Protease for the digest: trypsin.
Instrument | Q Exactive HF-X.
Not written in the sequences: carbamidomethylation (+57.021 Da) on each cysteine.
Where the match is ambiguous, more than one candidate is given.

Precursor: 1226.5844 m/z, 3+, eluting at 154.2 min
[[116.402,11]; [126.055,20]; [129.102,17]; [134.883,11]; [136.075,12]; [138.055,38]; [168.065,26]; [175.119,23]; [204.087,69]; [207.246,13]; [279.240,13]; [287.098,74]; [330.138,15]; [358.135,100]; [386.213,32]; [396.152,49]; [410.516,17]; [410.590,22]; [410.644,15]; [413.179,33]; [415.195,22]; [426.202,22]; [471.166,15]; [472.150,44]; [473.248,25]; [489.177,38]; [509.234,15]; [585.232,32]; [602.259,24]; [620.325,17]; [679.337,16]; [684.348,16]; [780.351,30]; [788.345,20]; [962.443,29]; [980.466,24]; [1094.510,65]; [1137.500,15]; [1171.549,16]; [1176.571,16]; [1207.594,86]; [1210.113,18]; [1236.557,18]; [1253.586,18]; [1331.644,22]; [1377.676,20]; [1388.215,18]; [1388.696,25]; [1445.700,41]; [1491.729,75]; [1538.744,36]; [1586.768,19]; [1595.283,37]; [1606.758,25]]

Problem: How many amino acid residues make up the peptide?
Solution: The peptide is 33 residues long.

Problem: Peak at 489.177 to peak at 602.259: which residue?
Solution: Subtraction gives 113.082, which matches the residue mass of leucine or isoleucine (L/I) (113.084).

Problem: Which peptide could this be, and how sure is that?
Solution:
#1 DGNAMLWDLNEGKHLYTLDGGGIINSLCFSPNR (confident)

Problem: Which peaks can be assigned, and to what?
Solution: 136.075 (Imm-Y) | 175.119 (y1+) | 287.098 (b3+) | 330.138 (a4+) | 358.135 (b4+) | 386.213 (y3+) | 415.195 (internal LWD) | 471.166 (b5-H2O+) | 472.150 (b5-NH3+) | 473.248 (y4+) | 489.177 (b5+) | 585.232 (b6-NH3+) | 602.259 (b6+) | 620.325 (y5+) | 780.351 (y6+) | 788.345 (b7+) | 962.443 (y8-H2O+) | 980.466 (y8+) | 1094.510 (y9+) | 1207.594 (y10+) | 1210.113 (y22++) | 1331.644 (y24++) | 1377.676 (y12+) | 1388.215 (y25++) | 1445.700 (y26++) | 1491.729 (y14+) | 1538.744 (y27++) | 1586.768 (y28-NH3++) | 1595.283 (y28++) | 1606.758 (y15+)

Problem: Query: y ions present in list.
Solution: y1, y3, y4, y5, y6, y8, y9, y10, y12, y14, y15, y22, y24, y25, y26, y27 and y28.

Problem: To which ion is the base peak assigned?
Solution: m/z: 358.135 | Ion: b4+ | Description: the first 4 residues (DGNA), charge 1+

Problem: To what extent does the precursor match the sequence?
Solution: Using the theoretical m/z of 1226.5874, one obtains an error of -2.4 ppm.